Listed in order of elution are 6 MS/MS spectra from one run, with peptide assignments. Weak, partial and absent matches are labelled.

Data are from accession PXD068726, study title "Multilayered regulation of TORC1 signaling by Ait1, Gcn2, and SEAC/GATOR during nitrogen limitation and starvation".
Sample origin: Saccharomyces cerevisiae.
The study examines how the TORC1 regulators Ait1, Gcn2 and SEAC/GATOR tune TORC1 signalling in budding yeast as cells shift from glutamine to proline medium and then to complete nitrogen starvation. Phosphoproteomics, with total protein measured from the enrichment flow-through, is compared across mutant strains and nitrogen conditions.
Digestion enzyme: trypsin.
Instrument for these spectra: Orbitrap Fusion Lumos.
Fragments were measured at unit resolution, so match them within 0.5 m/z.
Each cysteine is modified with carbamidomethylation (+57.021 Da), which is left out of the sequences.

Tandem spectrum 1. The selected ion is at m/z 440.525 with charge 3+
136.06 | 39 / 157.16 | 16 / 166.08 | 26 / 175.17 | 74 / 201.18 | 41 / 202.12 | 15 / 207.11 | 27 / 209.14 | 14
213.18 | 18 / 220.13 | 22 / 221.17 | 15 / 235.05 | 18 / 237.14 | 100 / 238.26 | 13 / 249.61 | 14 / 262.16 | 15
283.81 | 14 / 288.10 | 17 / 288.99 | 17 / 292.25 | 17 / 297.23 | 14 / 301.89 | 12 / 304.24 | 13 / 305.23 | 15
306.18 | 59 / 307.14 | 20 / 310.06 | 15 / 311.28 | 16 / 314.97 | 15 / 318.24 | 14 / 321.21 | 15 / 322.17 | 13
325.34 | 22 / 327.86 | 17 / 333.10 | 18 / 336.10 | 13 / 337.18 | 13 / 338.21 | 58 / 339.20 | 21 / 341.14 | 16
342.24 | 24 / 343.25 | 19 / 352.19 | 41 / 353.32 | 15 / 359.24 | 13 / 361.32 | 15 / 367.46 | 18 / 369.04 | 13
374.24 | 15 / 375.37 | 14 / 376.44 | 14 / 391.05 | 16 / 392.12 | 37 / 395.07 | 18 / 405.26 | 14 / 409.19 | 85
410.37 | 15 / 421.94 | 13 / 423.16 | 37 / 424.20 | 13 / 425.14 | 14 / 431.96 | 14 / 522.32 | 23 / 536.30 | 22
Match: unidentified
Measured neutral mass: 1318.553 Da

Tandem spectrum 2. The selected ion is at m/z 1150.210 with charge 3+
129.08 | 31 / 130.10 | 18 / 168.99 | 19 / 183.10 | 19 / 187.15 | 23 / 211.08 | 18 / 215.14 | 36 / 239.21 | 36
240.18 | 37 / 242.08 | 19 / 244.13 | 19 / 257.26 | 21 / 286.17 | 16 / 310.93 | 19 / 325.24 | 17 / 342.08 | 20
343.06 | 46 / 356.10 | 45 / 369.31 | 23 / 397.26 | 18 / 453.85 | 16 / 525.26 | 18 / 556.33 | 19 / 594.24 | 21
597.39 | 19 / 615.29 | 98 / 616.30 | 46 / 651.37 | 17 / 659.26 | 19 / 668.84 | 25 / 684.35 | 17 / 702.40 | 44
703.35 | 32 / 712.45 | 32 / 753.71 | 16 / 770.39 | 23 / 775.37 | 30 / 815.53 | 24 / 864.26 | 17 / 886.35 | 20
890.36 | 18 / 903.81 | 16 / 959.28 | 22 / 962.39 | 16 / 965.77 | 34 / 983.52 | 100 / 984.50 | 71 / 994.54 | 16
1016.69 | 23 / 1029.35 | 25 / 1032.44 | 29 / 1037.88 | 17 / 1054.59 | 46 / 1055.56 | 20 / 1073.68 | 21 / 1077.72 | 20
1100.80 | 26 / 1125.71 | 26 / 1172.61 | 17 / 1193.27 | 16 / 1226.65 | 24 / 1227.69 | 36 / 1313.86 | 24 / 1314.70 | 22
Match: DVQKPSDGPS(ph)ATASENEQAAASTAAPALSPEEIK with an M+1 precursor, very low / DVQKPSDGPSATAS(ph)ENEQAAASTAAPALSPEEIK with an M+1 precursor, very low / DVQKPSDGPSAT(ph)ASENEQAAASTAAPALSPEEIK with an M+1 precursor, very low / DVQKPS(ph)DGPSATASENEQAAASTAAPALSPEEIK with an M+1 precursor, very low
Same sequence; the site is what is uncertain.
Measured neutral mass: 3447.608 Da (M+1 peak)
Annotated peaks for the leading candidate:
  129.08 y1-H2O
  187.15 a2
  215.14 b2
  325.24 b3-H2O
  343.06 b3
  597.39 y5-H2O
  615.29 y5
  616.30 y5 13C
  684.35 y6-H2O
  702.40 y6
  770.39 b7
  815.53 y7
  886.35 y8
  983.52 y9
  984.50 y9 13C
  1032.44 b20++
  1054.59 y10
  1055.56 y10 13C
  1125.71 y11
  1226.65 y12
  1313.86 y13
  1314.70 y13 13C

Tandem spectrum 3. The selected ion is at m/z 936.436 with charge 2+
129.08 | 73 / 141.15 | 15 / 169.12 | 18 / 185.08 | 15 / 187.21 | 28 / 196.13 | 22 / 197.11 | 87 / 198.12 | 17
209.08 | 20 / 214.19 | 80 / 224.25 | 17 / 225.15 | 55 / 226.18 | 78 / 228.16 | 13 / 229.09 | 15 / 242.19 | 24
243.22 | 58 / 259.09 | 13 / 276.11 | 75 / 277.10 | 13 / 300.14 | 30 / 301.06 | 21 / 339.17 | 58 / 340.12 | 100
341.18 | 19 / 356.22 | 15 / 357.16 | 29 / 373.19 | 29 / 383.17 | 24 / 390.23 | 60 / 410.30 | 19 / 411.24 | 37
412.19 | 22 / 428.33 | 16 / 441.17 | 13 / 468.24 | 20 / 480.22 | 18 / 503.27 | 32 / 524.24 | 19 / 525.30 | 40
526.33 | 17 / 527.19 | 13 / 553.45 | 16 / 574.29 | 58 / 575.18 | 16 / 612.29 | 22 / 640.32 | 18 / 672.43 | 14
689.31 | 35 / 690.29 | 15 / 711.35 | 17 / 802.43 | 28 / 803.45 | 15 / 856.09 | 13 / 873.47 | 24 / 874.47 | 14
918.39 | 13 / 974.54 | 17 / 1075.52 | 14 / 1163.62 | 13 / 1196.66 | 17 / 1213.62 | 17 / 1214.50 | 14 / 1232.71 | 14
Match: QLDANSS(ph)TTALDALNKE with an M+1 precursor, moderate / QLDANS(ph)STTALDALNKE with an M+1 precursor, very low / QLDANSST(ph)TALDALNKE with an M+1 precursor, very low
Same sequence; the site is what is uncertain.
Measured neutral mass: 1870.857 Da (M+1 peak)
Annotated peaks for the leading candidate:
  214.19 a2
  225.15 b2-NH3
  242.19 b2
  259.09 y2-NH3
  276.11 y2
  339.17 b3-H2O
  340.12 b3-NH3
  357.16 b3
  373.19 y3-NH3
  390.23 y3
  411.24 b4-NH3
  428.33 b4 or y8-H2O++
  503.27 y4
  524.24 b5-H2O
  525.30 b5-NH3
  526.33 b5-NH3 13C
  574.29 y5
  575.18 y5 13C
  612.29 b6-NH3
  689.31 y6
  690.29 y6 13C
  802.43 y7
  803.45 y7 13C
  873.47 y8
  874.47 y8 13C
  974.54 y9
  1075.52 y10

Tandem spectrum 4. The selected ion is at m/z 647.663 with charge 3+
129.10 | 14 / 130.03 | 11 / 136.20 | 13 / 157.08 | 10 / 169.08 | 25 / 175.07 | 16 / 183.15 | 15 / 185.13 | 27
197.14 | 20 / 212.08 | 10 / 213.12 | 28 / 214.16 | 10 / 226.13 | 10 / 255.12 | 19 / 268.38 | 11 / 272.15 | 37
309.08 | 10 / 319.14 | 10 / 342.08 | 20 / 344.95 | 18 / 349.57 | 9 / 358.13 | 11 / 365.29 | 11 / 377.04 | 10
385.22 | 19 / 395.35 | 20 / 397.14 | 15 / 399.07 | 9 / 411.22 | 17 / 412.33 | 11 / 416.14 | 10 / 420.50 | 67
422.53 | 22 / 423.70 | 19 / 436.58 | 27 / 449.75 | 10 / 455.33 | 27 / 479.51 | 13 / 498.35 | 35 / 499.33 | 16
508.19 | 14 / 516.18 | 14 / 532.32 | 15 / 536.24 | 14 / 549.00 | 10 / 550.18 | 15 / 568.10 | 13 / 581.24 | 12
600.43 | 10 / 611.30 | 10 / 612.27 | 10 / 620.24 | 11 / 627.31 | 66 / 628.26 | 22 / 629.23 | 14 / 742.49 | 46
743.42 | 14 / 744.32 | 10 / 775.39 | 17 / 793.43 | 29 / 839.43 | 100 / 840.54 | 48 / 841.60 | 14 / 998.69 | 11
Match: SPTLHSTS(ph)PLPDEIIPR with an M+1 precursor, low / SPTLHST(ph)SPLPDEIIPR with an M+1 precursor, very low / SPTLHS(ph)TSPLPDEIIPR with an M+1 precursor, very low / SPT(ph)LHSTSPLPDEIIPR with an M+1 precursor, very low
Same sequence; the site is what is uncertain.
Measured neutral mass: 1939.967 Da (M+1 peak)
Annotated peaks for the leading candidate:
  157.08 a2 or y1-H2O
  175.07 y1
  185.13 b2
  255.12 y2-NH3
  272.15 y2
  385.22 y3
  397.14 b8-H3PO4++
  420.50 y7++
  498.35 y4
  536.24 b5
  627.31 y5
  628.26 y5 13C
  742.49 y6
  743.42 y6 13C
  839.43 y7
  840.54 y7 13C

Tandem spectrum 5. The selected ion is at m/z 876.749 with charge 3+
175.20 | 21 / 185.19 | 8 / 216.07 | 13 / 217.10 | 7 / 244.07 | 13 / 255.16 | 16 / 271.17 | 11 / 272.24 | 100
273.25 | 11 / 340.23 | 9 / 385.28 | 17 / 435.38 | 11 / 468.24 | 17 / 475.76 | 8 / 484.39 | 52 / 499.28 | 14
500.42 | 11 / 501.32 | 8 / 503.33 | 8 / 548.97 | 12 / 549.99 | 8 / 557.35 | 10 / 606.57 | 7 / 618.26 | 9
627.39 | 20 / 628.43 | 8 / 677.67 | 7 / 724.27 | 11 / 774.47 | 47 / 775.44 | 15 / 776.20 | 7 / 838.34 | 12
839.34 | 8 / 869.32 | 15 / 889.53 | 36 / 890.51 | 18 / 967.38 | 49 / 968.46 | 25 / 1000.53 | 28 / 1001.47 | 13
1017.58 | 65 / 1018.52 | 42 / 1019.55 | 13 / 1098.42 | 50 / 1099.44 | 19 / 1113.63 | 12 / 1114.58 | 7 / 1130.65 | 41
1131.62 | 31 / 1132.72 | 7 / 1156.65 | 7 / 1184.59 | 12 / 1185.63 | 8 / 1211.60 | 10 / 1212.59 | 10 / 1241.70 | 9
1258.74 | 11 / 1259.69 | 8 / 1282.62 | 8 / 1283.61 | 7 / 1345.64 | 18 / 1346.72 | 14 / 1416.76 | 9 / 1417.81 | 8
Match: RNS(ph)QSANEMLASQIQDFQNIPR with an M+1 precursor, moderate / RNSQS(ph)ANEMLASQIQDFQNIPR with an M+1 precursor, very low
Same sequence; the site is what is uncertain.
Measured neutral mass: 2627.225 Da (M+1 peak)
Annotated peaks for the leading candidate:
  175.20 y1
  255.16 y2-NH3
  271.17 b2
  272.24 y2
  340.23 b3-H3PO4
  385.28 y3
  435.38 b8-H3PO4++
  468.24 b4-H3PO4
  484.39 b8++
  499.28 y4
  557.35 b10-H3PO4++
  606.57 b10++
  627.39 y5
  628.43 y5 13C
  724.27 b6
  774.47 y6
  775.44 y6 13C
  838.34 b7
  869.32 b8-H3PO4
  889.53 y7
  890.51 y7 13C
  967.38 b8
  968.46 b8 13C
  1000.53 y8-NH3 or b9-H3PO4
  1017.58 y8
  1018.52 y8 13C
  1098.42 b9
  1099.44 b9 13C
  1130.65 y9
  1131.62 y9 13C
  1184.59 b11-H3PO4
  1185.63 b11-H3PO4 13C
  1211.60 b10
  1212.59 b10 13C
  1241.70 y10-NH3
  1258.74 y10
  1259.69 y10 13C
  1282.62 b11
  1283.61 b11 13C
  1345.64 y11
  1346.72 y11 13C
  1416.76 y12
  1417.81 y12 13C

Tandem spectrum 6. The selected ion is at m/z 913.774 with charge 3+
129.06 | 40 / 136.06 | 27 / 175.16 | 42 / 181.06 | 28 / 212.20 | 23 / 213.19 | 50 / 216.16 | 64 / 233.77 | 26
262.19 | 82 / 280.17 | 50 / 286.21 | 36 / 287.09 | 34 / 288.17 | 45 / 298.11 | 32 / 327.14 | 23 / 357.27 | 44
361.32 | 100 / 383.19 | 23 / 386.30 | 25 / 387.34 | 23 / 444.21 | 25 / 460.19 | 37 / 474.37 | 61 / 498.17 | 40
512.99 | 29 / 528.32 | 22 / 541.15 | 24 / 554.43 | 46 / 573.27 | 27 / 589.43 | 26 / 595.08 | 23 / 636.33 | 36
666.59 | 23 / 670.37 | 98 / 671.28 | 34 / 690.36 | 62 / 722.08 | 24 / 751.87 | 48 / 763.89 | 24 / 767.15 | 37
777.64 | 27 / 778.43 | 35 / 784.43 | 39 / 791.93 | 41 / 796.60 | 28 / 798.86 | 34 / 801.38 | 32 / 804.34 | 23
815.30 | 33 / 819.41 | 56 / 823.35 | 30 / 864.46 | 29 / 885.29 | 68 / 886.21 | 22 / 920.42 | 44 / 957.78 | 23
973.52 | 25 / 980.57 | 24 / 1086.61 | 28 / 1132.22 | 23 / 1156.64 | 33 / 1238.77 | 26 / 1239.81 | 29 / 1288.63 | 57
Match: SQVGEAPSLLSSNN(deam)T(ph)SNSNTPVSVIR, very low / SQVGEAPSLLSSN(deam)NT(ph)SNSNTPVSVIR, very low / SQVGEAPSLLSSNNT(ph)SNSN(deam)TPVSVIR, very low
Measured neutral mass: 2738.300 Da
Annotated peaks for the leading candidate:
  175.16 y1
  216.16 b2
  288.17 y2
  386.30 y7++
  474.37 y4
  573.27 y5
  670.37 y6
  671.28 y6 13C
  778.43 b16-H3PO4++
  885.29 y8
  886.21 y8 13C
  1086.61 y10
  1156.64 b12